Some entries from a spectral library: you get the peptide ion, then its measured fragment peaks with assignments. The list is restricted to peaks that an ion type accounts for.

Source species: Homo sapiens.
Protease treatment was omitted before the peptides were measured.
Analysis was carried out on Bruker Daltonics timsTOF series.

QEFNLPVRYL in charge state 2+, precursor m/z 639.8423
258.1070 2 b2
262.1160 3 internal-FN
353.2260 3 internal-PVR
451.2640 6 y3
501.2100 4 b4-H2O
502.1890 10 b4-NH3
519.2150 6 b4
550.3320 7 y4
614.2930 4 b5-H2O
615.2740 15 b5-NH3
630.3520 6 y5-NH3
632.3030 3 b5
647.3830 100 y5
760.4650 29 y6
874.5070 19 y7
1021.5780 38 y8
1150.6230 6 y9
1278.6790 10 precursor
1279.6820 15 precursor M+1
P(correct): 0.99

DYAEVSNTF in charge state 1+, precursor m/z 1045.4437
251.0990 7 a2
279.0920 24 b2
300.1490 6 internal-AEV
350.1300 27 b3
364.1460 11 internal-YAE
450.1910 15 y4-H2O
451.1780 27 y4-NH3
468.1920 16 y4
479.1720 100 b4
550.2520 40 y5-NH3
560.2330 9 b5-H2O
567.2670 5 y5
578.2410 66 b5
647.2630 17 b6-H2O
665.2680 24 b6
679.2870 14 y6-NH3
749.3280 8 y7-H2O
761.3070 8 b7-H2O
779.3130 6 b7
863.3390 16 b8-NH3
880.3660 51 b8
1027.4330 7 precursor-H2O
1028.4220 41 precursor-NH3
P(correct): 0.99

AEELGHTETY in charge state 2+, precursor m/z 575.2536
283.1200 9 y2
330.1230 8 b3
409.2130 6 internal-LGHT
425.1760 9 internal-GHTE
437.2080 9 internal-ELGH
495.2040 6 y4-H2O
609.2980 4 a6
637.2880 14 b6
650.2750 21 y5
689.2820 13 y6-H2O
707.2950 47 y6
710.3410 4 a7
738.3330 11 b7
802.3680 19 y7-H2O
820.3770 48 y7
849.3690 26 b8-H2O
867.3810 44 b8
931.4120 48 y8-H2O
949.4220 100 y8
968.4280 44 b9
1078.4590 10 y9
P(correct): 0.99

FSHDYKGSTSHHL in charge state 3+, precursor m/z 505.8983
340.1170 21 internal-SHD
354.1560 9 b3-H2O
372.1680 17 b3
427.8670 33 y11+++
456.8740 12 y12+++
487.1880 36 b4
594.2880 15 y5
615.2630 21 b11-H2O++
624.2720 30 b11++
632.2530 11 b5-H2O
641.2980 42 y11++
650.2490 35 b5
720.3370 25 y7-H2O
738.3510 100 y7
739.3640 10 y7 M+1
866.4400 10 y8
1126.5081 28 y10-H2O
1144.5270 39 y10
1247.5300 10 b11
1368.6230 35 y12
P(correct): 0.99